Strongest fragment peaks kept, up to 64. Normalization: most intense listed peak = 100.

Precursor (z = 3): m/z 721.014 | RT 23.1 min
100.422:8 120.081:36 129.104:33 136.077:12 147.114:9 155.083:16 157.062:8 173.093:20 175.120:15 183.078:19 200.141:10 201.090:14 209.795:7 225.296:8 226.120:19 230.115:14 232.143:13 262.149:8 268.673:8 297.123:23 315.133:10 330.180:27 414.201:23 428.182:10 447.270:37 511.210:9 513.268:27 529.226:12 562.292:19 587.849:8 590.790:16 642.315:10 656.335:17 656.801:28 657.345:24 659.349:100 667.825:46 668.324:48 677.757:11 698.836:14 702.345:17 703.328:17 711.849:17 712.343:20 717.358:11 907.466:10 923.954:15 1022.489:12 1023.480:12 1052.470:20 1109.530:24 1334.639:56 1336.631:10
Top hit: EANPSTQVPQSDTFPN[Deamidated]GSKR
Confidence: 0.98
Also possible: n/a
PTMs: deamidation on N16
Formula: C90H141N27O35
Calculated mass: 2160.0083 Da
Cleavages seen: 11 of 19
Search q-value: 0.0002
Protein: External NADH-ubiquinone oxidoreductase 1, mitochondrial (NDE1, P40215)
Location: 93-112
Protein's organism: Saccharomyces cerevisiae
Neutral mass: 2160.020 Da
Annotation: 175.12 y1 +R, 447.27 y4 +GSK, 562.29 y5 +N[Deamidated], 659.35 y6 +P, 330.18 y6^2+, 907.47 y8 +TF, 1022.49 y9 +D, 1109.53 y10 +S, 1334.64 y12 +PQ, 667.83 y12^2+, 717.36 y13^2+ +V, 923.95 y17^2+, 201.09 b2 +EA, 315.13 b3 +N, 642.32 y6-NH3, 183.08 b2-H2O, 297.12 b3-H2O, 173.09 a2, 226.12 internal-PQ, 230.12 internal-TQ, 414.20 internal-PSTQ, 428.18 internal-PQSD, 513.27 internal-PSTQV, 529.23 internal-PQSDT, 120.08 F immonium, 668.32 y12^2+ isotope

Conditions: The sample material stems from Saccharomyces cerevisiae. Recorded for this sample: material: mitochondria; genotype: fmp40 deletion; method: Orbitrap Exploris 480, DDA positive mode. Proteins were digested with trypsin. MS2 fragmentation method: HCD.